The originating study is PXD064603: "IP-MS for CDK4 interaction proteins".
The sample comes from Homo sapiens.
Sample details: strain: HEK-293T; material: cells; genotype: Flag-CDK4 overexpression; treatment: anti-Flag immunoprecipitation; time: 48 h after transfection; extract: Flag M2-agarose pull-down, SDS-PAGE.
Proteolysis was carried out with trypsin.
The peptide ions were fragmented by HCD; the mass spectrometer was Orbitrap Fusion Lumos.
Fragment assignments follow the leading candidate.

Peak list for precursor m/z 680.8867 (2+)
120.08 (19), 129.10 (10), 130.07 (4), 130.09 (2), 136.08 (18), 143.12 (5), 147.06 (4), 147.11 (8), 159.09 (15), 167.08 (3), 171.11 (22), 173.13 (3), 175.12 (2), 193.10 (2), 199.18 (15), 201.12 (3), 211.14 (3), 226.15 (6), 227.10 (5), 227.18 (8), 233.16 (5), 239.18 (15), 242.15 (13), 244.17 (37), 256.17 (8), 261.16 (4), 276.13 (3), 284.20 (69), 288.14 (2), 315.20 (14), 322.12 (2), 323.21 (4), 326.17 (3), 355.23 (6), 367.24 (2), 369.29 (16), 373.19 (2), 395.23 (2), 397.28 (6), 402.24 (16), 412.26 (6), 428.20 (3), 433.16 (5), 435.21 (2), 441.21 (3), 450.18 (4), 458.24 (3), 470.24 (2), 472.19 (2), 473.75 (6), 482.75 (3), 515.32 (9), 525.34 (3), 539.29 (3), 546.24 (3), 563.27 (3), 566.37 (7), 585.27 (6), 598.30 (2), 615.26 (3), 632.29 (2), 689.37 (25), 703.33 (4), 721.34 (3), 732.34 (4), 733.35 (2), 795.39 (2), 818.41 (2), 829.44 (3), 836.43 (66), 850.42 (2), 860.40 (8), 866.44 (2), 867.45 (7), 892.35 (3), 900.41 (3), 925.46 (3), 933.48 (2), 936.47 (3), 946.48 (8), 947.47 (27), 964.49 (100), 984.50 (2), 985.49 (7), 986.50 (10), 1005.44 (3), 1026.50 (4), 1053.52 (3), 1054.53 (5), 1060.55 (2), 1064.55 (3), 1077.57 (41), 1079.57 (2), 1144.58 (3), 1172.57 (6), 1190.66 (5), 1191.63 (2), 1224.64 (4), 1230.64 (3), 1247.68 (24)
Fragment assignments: y1 147.11, y2 244.17, y3 315.20, y4 402.24, y5 515.32, y6 689.37, y7 836.43, y8 964.49, y8^2 482.75, y9 1077.57, y9^2 539.29, y10 1190.66, y11 1247.68, b2 171.11, b3 284.20, b4 397.28, b5 525.34, y1-18 129.10, y1-17 130.09, y2-18 226.15, y8-18 946.48, y8-17 947.47, y8-18^2 473.75, y9-17 1060.55, y11-17 1230.64, b7-17 829.44, a2 143.12, a4 369.29, LS-28 internal 173.13, LI-28 internal 199.18, LS internal 201.12, LI internal 227.18, IQ internal 242.15, QF internal 276.13, C[Propionamide]L internal 288.14, FC[Propionamide] internal 322.12, LIQ internal 355.23, GLIQ internal 412.26, FC[Propionamide]L internal 435.21, QFC[Propionamide] internal 450.18, IQFC[Propionamide] internal 563.27, imm. F 120.08
Proposed peptide: IGLIQFC[Propionamide]LSAPK, probability 90%
Chemical formula: C63H105N15O16S | Monoisotopic mass: 1359.7584 Da | Mass error: +0.3 ppm | Bonds covered: 11 of 11 | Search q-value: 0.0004 | Protein match: T-complex protein 1 subunit delta (CCT4, P50991) | Protein positions: 246-257 | Protein's organism: Homo sapiens | Neutral mass: 1359.759 Da